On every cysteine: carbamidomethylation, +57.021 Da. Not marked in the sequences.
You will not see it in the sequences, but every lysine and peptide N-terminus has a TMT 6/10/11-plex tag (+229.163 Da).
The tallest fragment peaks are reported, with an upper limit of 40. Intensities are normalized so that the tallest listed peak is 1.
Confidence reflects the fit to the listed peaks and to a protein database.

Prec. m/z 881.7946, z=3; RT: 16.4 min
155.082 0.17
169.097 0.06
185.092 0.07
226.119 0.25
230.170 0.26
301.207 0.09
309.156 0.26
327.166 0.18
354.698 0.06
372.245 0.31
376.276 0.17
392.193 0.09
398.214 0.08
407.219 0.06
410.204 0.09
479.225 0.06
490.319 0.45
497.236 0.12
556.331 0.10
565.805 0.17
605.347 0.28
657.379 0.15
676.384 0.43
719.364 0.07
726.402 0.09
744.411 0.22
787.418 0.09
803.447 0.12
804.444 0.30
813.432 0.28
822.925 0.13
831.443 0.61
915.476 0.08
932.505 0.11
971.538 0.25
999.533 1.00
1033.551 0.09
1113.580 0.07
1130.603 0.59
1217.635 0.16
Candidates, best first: {"AAPSTSSPAPGATTSPTQQADNK": "99%"}
Modifications: only the fixed ones
Error: +2.5 ppm
Share of listed intensity explained: 92%
Cleavages seen: 16 of 22
From protein: Uncharacterized protein (CTHT_0001800, G0RZ59)
Position in protein: 296-318
Neutral mass: 2642.362 Da
Cleavage: one end was not made by the enzyme
Ions assigned:
* 155.08 = int PG
* 169.10 = int AP
* 185.09 = int PS
* 226.12 = int APG
* 230.17 = intact tag
* 301.21 = b1
* 309.16 = int PTQ-H2O
* 327.17 = int PTQ
* 372.25 = b2
* 376.28 = y1
* 490.32 = y2
* 556.33 = b4
* 565.81 = y8(2+)
* 605.35 = y3
* 657.38 = b5
* 676.38 = y4
* 726.40 = b6-H2O
* 744.41 = b6
* 787.42 = y5-NH3
* 803.45 = a7
* 804.44 = y5
* 813.43 = b7-H2O
* 822.93 = y14(2+)
* 831.44 = b7
* 915.48 = y6-NH3
* 932.51 = y6
* 971.54 = a9
* 999.53 = b9
* 1033.55 = y7
* 1113.58 = y8-NH3
* 1130.60 = y8
* 1217.64 = y9

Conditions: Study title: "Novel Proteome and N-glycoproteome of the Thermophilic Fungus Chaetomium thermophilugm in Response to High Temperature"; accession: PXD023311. Taxonomy: Thermochaetoides thermophila. Recorded for this sample: strain: CGMCC 3.17990; material: mycelium; medium: CCM medium; time: 3 days growth; temperature: 30, 50 and 55 °C mixed in one TMT set; fraction: 1. The protein sample was treated with trypsin for digestion. The fragmentation method was HCD, and the measurements were made on Q Exactive Plus.